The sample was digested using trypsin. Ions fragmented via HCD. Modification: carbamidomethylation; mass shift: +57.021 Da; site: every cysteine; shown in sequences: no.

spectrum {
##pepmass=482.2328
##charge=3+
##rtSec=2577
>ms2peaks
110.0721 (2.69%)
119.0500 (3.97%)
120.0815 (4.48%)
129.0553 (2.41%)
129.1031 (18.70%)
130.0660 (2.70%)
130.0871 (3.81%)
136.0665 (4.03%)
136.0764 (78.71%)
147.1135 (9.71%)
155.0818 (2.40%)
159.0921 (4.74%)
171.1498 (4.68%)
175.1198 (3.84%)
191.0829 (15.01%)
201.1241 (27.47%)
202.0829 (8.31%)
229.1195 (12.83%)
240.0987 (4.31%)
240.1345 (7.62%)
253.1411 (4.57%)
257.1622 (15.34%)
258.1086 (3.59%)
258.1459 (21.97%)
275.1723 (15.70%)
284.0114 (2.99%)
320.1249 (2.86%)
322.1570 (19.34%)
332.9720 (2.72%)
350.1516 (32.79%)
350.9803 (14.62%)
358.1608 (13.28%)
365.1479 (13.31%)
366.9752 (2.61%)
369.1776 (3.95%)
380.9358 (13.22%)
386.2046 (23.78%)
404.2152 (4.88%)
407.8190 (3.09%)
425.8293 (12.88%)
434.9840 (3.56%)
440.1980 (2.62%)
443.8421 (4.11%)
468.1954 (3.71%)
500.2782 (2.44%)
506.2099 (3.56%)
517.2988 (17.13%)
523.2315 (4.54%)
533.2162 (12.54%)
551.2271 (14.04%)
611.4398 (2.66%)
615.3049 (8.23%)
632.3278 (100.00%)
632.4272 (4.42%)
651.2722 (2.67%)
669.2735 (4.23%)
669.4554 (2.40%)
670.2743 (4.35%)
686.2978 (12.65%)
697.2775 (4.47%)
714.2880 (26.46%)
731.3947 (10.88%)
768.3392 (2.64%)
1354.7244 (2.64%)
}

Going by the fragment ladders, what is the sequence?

For precursor m/z 482.2328 and charge 3+: neutral mass 1443.677 Da.

y ladder, read from the C-terminal end, beginning with water plus a proton (19.018):
y1 147.1135: +128.0957 = K
y2 275.1723: +128.0588 = Q
y3 404.2152: +129.0429 = E
y4 517.2988: +113.0836 = L/I
y5 632.3278: +115.0290 = D
y6 731.3947: +99.0669 = V
MH+ - last y ion: 713.29 = a gap of unknown composition

b-ion series, N-terminus onward, starting at 1.007 (a proton):
b2 350.1516: +349.1443 = possibly W + Y
b4 551.2271: +201.0755 = possibly N + S
b5 714.2880: +163.0609 = Y

Partial sequence: <gap 349.1443><gap 201.0755>YVDLEQK. I and L are not distinguished.

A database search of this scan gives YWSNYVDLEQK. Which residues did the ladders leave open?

- YW: calculated 349.143, observed 349.1443
- SN: calculated 201.075, observed 201.0755
Whole peptide: calculated 1443.667 Da, measured 1443.677.

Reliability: firm, 99%
Annotated peaks: 129.1031 y1-H2O, 130.0871 y1-NH3, 136.0764 immonium Y, 147.1135 y1, 159.0921 immonium W, 201.1241 internal DL-CO, 202.0829 internal SN, 229.1195 internal DL, 240.0987 internal EQ-H2O, 257.1622 y2-H2O, 258.1086 internal EQ, 258.1459 y2-NH3, 275.1723 y2, 322.1570 a2, 350.1516 b2, 358.1608 internal DLE, 365.1479 internal SNY, 386.2046 y3-H2O, 404.2152 y3, 500.2782 y4-NH3, 517.2988 y4, 523.2315 a4, 533.2162 b4-H2O, 551.2271 b4, 615.3049 y5-NH3, 632.3278 y5, 686.2978 a5, 714.2880 b5, 731.3947 y6